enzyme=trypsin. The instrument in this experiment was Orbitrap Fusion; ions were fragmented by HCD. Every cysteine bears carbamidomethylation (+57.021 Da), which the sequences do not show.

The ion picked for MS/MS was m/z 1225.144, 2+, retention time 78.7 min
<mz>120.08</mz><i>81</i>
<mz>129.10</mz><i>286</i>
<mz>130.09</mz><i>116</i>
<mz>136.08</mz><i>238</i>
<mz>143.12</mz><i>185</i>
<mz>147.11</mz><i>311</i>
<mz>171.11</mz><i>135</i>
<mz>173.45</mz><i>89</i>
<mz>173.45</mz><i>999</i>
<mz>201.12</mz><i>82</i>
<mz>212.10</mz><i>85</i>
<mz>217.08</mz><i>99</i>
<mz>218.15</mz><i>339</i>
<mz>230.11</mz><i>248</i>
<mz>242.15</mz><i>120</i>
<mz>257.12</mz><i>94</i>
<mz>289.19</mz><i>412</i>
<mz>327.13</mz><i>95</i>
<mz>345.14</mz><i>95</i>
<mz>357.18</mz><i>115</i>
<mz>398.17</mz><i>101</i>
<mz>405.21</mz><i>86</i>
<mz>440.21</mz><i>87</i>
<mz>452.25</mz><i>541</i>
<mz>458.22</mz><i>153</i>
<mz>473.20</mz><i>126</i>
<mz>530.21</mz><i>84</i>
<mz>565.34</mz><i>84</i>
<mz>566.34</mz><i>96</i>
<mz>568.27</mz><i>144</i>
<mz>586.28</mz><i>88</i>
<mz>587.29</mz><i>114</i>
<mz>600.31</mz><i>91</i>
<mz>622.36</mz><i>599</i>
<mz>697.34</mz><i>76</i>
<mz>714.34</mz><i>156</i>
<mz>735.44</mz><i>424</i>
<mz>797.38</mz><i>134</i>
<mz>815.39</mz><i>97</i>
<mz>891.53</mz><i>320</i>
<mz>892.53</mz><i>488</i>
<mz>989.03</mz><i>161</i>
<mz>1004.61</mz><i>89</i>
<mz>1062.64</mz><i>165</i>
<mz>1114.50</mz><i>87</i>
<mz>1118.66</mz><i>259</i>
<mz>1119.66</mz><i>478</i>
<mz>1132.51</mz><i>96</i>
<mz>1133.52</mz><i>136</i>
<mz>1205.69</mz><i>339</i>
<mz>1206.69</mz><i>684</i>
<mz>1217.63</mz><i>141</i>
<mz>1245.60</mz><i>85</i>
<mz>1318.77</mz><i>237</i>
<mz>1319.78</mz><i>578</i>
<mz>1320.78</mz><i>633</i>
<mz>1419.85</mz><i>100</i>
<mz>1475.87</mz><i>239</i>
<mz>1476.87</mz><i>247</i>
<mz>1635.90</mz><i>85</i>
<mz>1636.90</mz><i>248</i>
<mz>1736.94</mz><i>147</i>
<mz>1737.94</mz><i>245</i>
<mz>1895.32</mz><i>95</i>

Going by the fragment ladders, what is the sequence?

With a charge of 2+, the precursor at m/z 1225.144 amounts to 2448.273 Da as a neutral molecule.

The y ladder begins at 19.018 (water plus a proton) and is read from the C-terminus:
y1 147.11: +128.09 = K
y2 218.15: +71.04 = A
y3 289.19: +71.04 = A
y4 452.25: +163.06 = Y
y5 565.34: +113.09 = L/I
y6 622.36: +57.02 = G
y7 735.44: +113.08 = L/I
y 891.53: +156.09 = a gap that could be R, or G + V
y 1004.61: +113.08 = L/I
y 1118.66: +114.05 = a gap consistent with N, or G + G
y 1205.69: +87.03 = S
y 1318.77: +113.08 = L/I
MH+ exceeds the last y ion by 1130.51, corresponding to a gap of unknown composition

b series, reading in from the N-terminus, initial value a proton (1.007):
b2 171.11: +170.10 = a gap that could be A + V, or G + L/I
b3 242.15: +71.04 = A
b4 357.18: +115.03 = D
b5 458.22: +101.04 = T
b6 586.28: +128.06 = Q
b7 714.34: +128.06 = Q
b8 815.39: +101.05 = T

Between the cleavages of b 815.39 and y 1318.77, by the precursor mass: 316.13 = a gap that could be C(+57.02) + R

Sequence with mass gaps: <gap 170.10>ADTQQT<gap 316.13>LS<gap 114.05>L<gap 156.09>LGLYAAK. L stands for leucine or isoleucine, which have the same mass.

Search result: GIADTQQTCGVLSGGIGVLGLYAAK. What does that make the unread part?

GI weighs 170.106, for the gap of 170.10.
C[Carbamidomethyl]GV weighs 316.121, for the gap of 316.13.
GG weighs 114.043, for the gap of 114.05.
GV weighs 156.090, for the gap of 156.09.
The peptide's calculated mass is 2448.268 Da.

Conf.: 0.99
Fragment assignments:
y1-18	129.10
y1-17	130.09
imm(Y)	136.08
a2	143.12
y1	147.11
b2	171.11
y2-17	201.12
internal TQ-18	212.10
internal DT	217.08
y2	218.15
internal TQ	230.11
b3	242.15
internal QQ	257.12
y3	289.19
internal DTQ-18	327.13
internal DTQ	345.14
b4	357.18
internal GLYA	405.21
b5-18	440.21
y4	452.25
b5	458.22
internal DTQQ	473.20
y5	565.34
b6-18	568.27
b6	586.28
y6	622.36
b7	714.34
y7	735.44
b8-18	797.38
b8	815.39
y9	891.53
y10	1004.61
y12	1118.66
y13	1205.69
y14	1318.77